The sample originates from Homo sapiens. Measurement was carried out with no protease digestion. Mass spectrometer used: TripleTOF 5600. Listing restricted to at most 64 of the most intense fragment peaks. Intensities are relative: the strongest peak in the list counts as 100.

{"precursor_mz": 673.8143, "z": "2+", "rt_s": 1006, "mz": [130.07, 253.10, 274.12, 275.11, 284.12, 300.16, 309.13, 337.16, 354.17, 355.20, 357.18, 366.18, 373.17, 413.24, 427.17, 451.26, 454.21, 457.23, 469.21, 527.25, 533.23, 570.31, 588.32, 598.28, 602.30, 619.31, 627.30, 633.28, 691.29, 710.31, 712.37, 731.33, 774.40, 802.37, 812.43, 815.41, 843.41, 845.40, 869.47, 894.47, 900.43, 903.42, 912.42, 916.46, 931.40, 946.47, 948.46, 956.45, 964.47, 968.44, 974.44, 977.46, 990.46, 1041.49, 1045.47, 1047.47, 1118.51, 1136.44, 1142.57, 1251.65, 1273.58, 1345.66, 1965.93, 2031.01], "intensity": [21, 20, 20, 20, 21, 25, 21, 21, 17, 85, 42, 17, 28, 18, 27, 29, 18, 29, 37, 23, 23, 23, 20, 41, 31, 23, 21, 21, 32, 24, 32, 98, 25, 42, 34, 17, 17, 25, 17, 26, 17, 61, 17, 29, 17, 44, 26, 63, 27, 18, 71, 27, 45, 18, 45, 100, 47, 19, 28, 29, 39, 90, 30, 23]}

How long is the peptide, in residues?
Residue count: 14.

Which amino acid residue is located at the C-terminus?
Glutamate (E).

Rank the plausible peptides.
[Acetyl]-SVAGGEIRGDTGGE
Match confidence: confident
Also possible: nothing close

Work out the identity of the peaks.
300.16 -> b3; 357.18 -> b4; 691.29 -> y7; 812.43 -> b8; 869.47 -> b9; 990.46 -> y10; 1047.47 -> y11; 1118.51 -> y12; 1142.57 -> b12